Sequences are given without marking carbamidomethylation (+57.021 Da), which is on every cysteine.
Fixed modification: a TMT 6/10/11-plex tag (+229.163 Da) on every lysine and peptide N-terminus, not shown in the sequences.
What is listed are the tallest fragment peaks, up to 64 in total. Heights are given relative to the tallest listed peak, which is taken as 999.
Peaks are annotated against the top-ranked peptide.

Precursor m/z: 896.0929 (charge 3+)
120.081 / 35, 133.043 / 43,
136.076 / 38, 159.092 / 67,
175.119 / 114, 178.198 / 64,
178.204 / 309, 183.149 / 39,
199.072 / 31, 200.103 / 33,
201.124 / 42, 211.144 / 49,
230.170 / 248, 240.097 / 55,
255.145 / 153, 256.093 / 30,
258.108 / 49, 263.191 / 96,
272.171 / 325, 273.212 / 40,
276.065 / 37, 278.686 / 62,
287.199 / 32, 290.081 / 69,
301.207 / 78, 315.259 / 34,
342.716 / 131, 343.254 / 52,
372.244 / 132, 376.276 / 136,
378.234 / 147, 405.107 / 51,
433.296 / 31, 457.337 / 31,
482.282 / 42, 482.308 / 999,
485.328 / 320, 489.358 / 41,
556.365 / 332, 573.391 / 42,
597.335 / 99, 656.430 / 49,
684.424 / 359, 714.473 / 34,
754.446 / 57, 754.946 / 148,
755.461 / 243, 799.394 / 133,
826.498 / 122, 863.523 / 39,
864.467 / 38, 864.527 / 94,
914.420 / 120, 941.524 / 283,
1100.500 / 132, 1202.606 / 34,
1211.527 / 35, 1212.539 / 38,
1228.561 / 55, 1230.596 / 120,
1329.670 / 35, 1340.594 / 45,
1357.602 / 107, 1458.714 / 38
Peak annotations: y4 = 482.308 | b5 = 684.424 | b4 = 556.365 | y2 = 272.171 | b3 = 485.328 | b8 = 941.524 | intact tag = 230.170 | b6 = 755.461 | y2-NH3 = 255.145 | y7 = 799.394 | b2 = 372.244 | y9 = 1100.500 | b7 = 826.498 | y8 = 914.420 | b10 = 1230.596 | y1 = 175.119 | y11 = 1357.602 | y5 = 597.335 | b1 = 301.207 | int(CE) = 290.081 | imm(W) = 159.092 | int(EQ-H2O) = 240.097 | y10 = 1228.561 | int(DCE) = 405.107 | int(EQ) = 258.108 | int(PI) = 211.144 | a5 = 656.430 | imm(C(cam)) = 133.043 | a1 = 273.212 | int(PI-CO) = 183.149 | y10-NH3 isotope = 1212.539 | b12 = 1458.714 | int(DC) = 276.065 | b11 = 1329.670 | y10-NH3 = 1211.527 | a10 = 1202.606 | int(AQ) = 200.103 | a3 = 457.337
Proposed peptides:
1. AALAQAADCEVEQWN[+0.9840]SDDPIPR, confident
Modified residues: deamidation on N15
Formula: C111[13C]4H177N30[15N]O41S
Calculated monoisotopic mass: 2685.2544 Da
Error: +0.9 ppm
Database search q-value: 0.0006
Protein: Glyoxylate reductase/hydroxypyruvate reductase (Grhpr, Q91Z53)
Position in protein: 21-42
Order not shown by the fragments: C9-E10, S16-D17, P19-I20

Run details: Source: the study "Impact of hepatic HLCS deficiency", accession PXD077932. The sample was prepared from Mus musculus. Conditions of this sample: run type: fraction series; material: liver; genotype: Hlcs floxed; time: 24 h fasted; tmt mix: eGFP-injected control and iCre-injected Hlcs liver knockout; fraction: 24. Proteolysis: trypsin. Setup: Orbitrap Fusion Lumos, HCD.